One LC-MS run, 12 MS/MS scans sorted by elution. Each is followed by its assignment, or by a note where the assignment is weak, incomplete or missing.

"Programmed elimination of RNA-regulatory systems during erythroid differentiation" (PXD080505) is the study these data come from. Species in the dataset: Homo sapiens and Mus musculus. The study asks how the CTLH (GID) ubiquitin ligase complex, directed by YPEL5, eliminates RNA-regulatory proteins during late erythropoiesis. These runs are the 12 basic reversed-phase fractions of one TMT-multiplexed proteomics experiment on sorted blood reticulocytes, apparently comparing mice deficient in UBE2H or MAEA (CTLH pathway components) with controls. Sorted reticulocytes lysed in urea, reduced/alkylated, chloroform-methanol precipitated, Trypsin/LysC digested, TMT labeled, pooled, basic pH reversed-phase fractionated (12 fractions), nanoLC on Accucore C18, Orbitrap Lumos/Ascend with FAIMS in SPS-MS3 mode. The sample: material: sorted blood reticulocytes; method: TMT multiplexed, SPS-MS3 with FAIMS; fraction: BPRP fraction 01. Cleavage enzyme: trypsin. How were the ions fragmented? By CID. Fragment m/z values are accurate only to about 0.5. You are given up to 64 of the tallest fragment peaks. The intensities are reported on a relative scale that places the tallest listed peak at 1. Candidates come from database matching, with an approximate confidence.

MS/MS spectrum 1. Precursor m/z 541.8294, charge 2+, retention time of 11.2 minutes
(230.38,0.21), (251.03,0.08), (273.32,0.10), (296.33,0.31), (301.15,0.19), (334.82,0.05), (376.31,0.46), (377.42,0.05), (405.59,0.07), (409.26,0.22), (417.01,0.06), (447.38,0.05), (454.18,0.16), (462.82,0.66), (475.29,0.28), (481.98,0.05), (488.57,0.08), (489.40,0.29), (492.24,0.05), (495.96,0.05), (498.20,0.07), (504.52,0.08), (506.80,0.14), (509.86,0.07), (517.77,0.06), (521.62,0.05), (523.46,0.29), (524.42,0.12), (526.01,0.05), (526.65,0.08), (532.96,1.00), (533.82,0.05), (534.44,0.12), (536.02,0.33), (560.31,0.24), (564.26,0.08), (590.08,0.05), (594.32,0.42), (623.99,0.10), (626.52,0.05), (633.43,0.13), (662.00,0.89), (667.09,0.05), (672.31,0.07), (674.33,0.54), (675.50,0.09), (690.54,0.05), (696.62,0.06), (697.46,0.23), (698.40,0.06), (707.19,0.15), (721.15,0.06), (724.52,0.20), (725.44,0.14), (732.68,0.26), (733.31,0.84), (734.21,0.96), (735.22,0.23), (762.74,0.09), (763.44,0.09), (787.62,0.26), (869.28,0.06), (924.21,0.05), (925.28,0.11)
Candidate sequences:
- SAHLNALK(tmt) (confidence 0.99)
Explained peaks:
296.33 b3
376.31 y1
377.42 y1 isotope
409.26 b4
462.82 y6^2
489.40 y2
523.46 b5
524.42 b5 isotope
532.96 precursor-H2O^2
560.31 y3
594.32 b6
674.33 y4
675.50 y4 isotope
690.54 b7-NH3
787.62 y5

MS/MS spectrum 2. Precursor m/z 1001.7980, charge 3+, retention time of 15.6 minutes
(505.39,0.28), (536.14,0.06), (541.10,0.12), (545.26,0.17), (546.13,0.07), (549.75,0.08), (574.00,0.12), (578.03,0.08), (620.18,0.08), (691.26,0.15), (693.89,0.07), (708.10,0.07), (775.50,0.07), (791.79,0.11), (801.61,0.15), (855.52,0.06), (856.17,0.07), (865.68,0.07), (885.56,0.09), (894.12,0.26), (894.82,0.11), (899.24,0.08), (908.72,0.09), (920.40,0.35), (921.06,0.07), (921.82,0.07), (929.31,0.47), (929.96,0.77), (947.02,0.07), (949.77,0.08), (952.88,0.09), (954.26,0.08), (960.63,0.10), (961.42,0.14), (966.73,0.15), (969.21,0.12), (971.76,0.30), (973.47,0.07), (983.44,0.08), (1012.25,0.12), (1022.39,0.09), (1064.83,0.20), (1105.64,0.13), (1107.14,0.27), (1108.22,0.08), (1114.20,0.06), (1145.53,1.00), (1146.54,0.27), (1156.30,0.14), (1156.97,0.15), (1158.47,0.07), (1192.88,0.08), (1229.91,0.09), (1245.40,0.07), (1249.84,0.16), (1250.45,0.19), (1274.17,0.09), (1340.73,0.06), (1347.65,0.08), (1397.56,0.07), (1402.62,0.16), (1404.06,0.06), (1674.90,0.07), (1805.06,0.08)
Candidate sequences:
- (tmt)-EADTEAN(deam)HTESGQEGAPEEVADEK(tmt) with an M+1 precursor (confidence 0.70)
- something unlisted (confidence 0.30)
Explained peaks:
505.39 y2
545.26 b3
546.13 b3 isotope
549.75 b8^2
620.18 y3
691.26 y4
775.50 b5
791.79 b13-H2O^2
865.68 b14^2
894.12 b15^2 or y15-NH3^2
920.40 b16-H2O^2
929.31 b16^2
952.88 y16^2
961.42 b7
1105.64 y19-H2O^2
1107.14 b19^2
1145.53 y8
1146.54 y8 isotope
1156.97 b20^2
1229.91 y21^2
1249.84 b22^2
1397.56 b11-H2O
1402.62 y11
1674.90 y14

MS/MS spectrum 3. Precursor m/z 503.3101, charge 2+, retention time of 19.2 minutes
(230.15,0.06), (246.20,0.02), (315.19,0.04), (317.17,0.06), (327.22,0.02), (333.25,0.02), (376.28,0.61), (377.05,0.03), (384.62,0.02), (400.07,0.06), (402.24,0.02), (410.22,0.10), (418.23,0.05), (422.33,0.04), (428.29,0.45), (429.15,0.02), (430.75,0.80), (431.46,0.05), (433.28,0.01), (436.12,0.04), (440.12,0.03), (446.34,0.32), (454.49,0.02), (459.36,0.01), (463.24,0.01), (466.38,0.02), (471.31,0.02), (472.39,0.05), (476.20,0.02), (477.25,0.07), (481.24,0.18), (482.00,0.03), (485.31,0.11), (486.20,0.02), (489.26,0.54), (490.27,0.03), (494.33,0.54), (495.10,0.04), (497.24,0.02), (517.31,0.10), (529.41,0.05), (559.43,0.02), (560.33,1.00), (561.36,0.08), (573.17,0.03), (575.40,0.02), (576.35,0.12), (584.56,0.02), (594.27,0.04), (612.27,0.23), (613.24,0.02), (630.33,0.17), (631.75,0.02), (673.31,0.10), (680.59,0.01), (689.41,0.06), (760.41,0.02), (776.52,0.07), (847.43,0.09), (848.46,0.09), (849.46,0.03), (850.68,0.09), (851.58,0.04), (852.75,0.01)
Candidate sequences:
- SGTSIALK(tmt) (confidence 0.99)
Explained peaks:
246.20 b3
315.19 b4-H2O
333.25 b4
376.28 y1
418.23 a5
428.29 b5-H2O
429.15 b5-H2O isotope
446.34 b5
472.39 y2-NH3
489.26 y2
490.27 y2 isotope
494.33 precursor-H2O^2
517.31 b6
560.33 y3
561.36 y3 isotope
612.27 b7-H2O
613.24 b7-H2O isotope
630.33 b7
673.31 y4
760.41 y5

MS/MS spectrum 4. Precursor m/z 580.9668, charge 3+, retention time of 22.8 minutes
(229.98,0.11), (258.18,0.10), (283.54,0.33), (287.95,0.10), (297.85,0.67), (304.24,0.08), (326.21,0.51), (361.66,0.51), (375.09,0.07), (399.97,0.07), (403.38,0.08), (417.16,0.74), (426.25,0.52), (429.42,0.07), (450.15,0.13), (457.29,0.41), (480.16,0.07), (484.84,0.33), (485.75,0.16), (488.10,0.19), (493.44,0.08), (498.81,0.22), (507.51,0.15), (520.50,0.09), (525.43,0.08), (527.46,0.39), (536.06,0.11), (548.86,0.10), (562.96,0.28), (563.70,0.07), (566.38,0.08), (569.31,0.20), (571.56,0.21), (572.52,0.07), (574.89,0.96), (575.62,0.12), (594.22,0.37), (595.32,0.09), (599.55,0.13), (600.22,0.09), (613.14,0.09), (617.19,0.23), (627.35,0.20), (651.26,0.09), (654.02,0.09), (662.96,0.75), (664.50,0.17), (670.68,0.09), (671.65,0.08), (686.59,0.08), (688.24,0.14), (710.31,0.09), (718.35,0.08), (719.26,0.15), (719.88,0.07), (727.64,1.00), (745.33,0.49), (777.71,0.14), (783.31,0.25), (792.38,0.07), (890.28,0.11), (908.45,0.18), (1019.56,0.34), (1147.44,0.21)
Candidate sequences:
- (tmt)-IGGHGAE(-h2o)YGAEALER (confidence 0.80)
- something unlisted (confidence 0.20)
Explained peaks:
297.85 b4^2
304.24 y2
326.21 b5^2
361.66 b6^2
417.16 y3
429.42 a3
457.29 b3
488.10 y4
498.81 b8^2
527.46 b9^2
562.96 b10^2
566.38 a4
594.22 b4
595.32 b4 isotope
600.22 y5-NH3
617.19 y5
627.35 b11^2
651.26 b5
654.02 b12-H2O^2
662.96 b12^2
688.24 y6
710.31 b13-H2O^2
719.26 b13^2
745.33 y7
908.45 y8
1019.56 y9
1147.44 y11

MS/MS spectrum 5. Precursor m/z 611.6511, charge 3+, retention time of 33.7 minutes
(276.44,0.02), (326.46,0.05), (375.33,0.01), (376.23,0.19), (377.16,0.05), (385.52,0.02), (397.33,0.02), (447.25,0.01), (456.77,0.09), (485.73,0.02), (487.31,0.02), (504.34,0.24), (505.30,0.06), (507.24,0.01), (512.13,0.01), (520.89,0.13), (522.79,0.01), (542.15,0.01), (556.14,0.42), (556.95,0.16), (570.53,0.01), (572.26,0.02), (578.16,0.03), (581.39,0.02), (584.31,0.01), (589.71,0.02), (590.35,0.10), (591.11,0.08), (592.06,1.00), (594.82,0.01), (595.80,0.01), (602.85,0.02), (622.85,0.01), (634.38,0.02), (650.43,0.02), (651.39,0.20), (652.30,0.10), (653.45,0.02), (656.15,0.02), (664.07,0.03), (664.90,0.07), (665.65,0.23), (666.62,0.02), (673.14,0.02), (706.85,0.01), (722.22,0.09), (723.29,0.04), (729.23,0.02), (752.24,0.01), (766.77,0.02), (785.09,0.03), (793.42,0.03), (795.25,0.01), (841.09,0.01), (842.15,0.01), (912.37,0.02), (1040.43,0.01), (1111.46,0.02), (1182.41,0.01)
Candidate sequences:
- (tmt)-DFT(ph)PAAQAAFQK(tmt) (confidence 0.75)
- something unlisted (confidence 0.25)
Explained peaks:
326.46 y3^2
376.23 y1
377.16 y1 isotope
456.77 b6^2
487.31 y2-NH3
504.34 y2
505.30 y2 isotope
520.89 b7^2
556.14 b8^2
592.06 b9^2
651.39 y3
652.30 y3 isotope
665.65 b10^2
673.14 b3
722.22 y4
723.29 y4 isotope
729.23 b11^2
793.42 y5
912.37 b6
1040.43 b7
1111.46 b8

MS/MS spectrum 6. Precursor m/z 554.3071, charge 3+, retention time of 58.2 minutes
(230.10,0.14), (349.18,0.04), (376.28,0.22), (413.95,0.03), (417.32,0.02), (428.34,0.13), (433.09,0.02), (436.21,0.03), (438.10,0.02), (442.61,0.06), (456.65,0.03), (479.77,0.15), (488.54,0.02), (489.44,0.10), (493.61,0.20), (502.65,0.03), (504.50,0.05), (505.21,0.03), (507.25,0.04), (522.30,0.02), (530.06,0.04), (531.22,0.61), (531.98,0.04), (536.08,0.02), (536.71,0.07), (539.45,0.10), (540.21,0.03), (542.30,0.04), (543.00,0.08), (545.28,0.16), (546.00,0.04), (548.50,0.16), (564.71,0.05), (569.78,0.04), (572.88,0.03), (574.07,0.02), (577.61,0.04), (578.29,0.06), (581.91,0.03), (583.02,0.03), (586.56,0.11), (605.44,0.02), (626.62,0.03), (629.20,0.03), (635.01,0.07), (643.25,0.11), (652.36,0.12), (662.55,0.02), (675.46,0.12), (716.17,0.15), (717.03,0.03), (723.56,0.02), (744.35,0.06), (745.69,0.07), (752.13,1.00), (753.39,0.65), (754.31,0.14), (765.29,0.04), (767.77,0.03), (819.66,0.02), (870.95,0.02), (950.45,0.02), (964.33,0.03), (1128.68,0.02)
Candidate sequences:
- (tmt)-YNAVTGEWLK(tmt) with a sodium ion in place of a proton (+21.982 Da); the site is not settled (confidence 0.40)
- something unlisted (confidence 0.60)
Explained peaks:
376.28 y1
489.44 y2
493.61 b7^2
507.25 b2
542.30 y7^2
548.50 precursor-H2O^3
586.56 b8^2
643.25 b9^2
675.46 y3

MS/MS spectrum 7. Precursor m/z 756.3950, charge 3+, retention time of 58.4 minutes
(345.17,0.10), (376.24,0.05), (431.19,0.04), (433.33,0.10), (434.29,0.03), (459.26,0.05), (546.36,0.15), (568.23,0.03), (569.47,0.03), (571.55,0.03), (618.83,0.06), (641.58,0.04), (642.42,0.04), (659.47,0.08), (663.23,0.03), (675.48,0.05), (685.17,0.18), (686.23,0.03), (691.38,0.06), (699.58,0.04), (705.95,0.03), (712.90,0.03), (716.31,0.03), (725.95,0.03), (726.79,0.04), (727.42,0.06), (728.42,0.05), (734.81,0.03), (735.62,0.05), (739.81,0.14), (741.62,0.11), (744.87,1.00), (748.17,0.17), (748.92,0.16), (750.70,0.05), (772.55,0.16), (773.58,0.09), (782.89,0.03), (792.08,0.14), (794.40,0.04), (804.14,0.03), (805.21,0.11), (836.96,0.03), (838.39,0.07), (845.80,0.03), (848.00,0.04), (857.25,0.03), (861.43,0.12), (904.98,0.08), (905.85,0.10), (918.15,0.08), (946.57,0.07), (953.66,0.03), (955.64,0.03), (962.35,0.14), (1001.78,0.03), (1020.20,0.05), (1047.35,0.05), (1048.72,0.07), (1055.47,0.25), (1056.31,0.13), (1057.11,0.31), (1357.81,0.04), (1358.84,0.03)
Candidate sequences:
- (tmt)-DNPEATQQMNDLIIGK(tmt) + a sodium ion in place of a proton (+21.982 Da) (site open) (confidence 0.90)
Explained peaks:
345.17 b1
376.24 y1
431.19 a2
433.33 y2
434.29 y2 isotope
459.26 b2
546.36 y3
659.47 y4
705.95 y10^2
748.17 b11^2 or y11-NH3^2
772.55 y5
773.58 y5 isotope
792.08 y12^2
805.21 b12^2
861.43 b13^2
904.98 y14^2
918.15 b14^2
946.57 b15^2
962.35 y15^2

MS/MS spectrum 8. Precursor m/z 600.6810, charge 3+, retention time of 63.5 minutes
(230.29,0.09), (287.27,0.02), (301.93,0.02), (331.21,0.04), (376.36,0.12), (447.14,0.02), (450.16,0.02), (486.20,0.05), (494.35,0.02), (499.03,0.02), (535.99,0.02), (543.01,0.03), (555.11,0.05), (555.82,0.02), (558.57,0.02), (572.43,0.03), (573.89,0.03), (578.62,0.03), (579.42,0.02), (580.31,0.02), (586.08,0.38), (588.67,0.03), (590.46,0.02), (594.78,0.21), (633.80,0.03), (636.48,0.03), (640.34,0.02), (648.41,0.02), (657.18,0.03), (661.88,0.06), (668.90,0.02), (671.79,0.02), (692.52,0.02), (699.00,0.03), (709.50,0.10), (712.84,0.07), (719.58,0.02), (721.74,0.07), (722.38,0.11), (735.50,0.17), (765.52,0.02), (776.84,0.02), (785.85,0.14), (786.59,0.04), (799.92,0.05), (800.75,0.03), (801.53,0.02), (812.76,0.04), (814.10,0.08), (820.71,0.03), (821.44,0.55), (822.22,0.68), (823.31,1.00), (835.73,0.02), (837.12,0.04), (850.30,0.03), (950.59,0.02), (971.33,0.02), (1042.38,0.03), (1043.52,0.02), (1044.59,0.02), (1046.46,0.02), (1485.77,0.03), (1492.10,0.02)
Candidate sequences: unidentified

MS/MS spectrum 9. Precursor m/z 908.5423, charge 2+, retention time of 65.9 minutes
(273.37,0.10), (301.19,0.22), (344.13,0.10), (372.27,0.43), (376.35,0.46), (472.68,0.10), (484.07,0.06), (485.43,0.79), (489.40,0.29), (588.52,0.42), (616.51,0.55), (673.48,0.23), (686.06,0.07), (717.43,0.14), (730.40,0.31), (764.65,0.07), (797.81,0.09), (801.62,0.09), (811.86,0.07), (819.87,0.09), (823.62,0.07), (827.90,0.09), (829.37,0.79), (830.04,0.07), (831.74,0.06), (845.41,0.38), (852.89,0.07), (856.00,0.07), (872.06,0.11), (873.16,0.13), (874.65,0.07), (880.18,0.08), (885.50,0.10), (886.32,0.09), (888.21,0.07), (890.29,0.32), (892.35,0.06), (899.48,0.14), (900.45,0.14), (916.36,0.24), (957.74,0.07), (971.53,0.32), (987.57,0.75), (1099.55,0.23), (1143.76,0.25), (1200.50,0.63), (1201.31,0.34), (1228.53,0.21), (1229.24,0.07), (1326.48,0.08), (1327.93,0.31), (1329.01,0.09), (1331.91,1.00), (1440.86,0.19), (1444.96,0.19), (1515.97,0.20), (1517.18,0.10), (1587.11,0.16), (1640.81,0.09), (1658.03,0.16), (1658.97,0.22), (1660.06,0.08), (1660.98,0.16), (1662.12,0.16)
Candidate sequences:
- (tmt)-AAIMGGVAAQEVLK(tmt) (confidence 0.99)
Explained peaks:
273.37 a1
301.19 b1
344.13 a2
372.27 b2
376.35 y1
485.43 b3
489.40 y2
588.52 y3
616.51 b4
673.48 b5
717.43 y4
730.40 b6
829.37 b7
845.41 y5
900.45 b8
916.36 y6
971.53 b9
987.57 y7
1099.55 b10
1143.76 y9
1200.50 y10
1201.31 y10 isotope
1228.53 b11
1327.93 b12
1329.01 b12 isotope
1331.91 y11
1440.86 b13
1444.96 y12
1515.97 y13

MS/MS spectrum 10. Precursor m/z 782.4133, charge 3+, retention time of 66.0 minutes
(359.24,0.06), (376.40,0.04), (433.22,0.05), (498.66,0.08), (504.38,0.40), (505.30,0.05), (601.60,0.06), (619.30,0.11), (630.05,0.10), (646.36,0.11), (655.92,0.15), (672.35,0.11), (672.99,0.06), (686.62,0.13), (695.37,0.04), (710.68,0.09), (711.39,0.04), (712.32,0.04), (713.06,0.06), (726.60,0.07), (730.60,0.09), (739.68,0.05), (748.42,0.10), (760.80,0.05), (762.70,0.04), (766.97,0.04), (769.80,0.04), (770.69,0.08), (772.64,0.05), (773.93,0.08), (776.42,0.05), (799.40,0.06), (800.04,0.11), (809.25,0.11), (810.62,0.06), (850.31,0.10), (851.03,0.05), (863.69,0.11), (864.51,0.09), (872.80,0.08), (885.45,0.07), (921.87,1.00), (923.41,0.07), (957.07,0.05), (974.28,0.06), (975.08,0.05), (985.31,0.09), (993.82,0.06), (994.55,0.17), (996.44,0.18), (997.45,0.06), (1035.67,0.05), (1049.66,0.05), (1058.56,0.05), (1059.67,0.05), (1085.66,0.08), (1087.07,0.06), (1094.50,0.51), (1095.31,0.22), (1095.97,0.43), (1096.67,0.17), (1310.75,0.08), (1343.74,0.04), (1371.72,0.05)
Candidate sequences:
- (tmt)-ESSIYLIGGSIPEEDAGK(tmt) with a sodium ion in place of a proton (+21.982 Da); the site is not settled (confidence 0.90)
Explained peaks:
376.40 y1
433.22 y2
504.38 y3
619.30 y4
646.36 b4
655.92 y11^2
712.32 y12^2
809.25 b5
850.31 y14^2
863.69 b14^2
921.87 b15^2
957.07 b16^2
985.31 b17^2 or y17-H2O^2
996.44 y7
997.45 y7 isotope
1035.67 b7
1310.75 y11

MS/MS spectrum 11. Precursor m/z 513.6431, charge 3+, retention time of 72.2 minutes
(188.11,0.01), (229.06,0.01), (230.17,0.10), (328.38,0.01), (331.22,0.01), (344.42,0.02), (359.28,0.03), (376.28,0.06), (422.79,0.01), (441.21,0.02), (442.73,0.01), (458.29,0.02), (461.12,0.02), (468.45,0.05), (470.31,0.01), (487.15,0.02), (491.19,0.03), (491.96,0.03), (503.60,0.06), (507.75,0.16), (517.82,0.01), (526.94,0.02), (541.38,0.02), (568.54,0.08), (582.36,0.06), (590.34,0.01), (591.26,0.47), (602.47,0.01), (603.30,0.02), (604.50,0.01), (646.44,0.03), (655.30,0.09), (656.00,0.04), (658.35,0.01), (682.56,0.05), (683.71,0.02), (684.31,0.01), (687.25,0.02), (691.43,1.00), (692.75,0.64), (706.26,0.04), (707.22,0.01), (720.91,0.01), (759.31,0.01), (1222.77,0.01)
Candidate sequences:
- (tmt)-THNLK(tmt)AGPSR (confidence 0.85)
- something unlisted (confidence 0.15)
Explained peaks:
359.28 y3
468.45 b2
507.75 precursor-H2O^3
582.36 b3
591.26 b7^2

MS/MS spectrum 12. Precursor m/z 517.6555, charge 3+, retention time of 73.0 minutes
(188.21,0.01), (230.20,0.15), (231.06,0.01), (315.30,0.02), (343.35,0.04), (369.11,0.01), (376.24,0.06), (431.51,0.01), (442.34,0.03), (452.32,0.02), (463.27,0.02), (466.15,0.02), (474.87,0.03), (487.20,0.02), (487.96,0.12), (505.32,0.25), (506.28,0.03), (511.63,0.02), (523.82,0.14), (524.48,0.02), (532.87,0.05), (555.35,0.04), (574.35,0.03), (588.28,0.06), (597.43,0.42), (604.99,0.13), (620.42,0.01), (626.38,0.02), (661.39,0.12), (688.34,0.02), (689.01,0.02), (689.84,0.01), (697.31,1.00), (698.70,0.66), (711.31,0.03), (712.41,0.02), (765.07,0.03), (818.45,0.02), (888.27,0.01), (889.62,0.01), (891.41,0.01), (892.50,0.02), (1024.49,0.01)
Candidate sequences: unassigned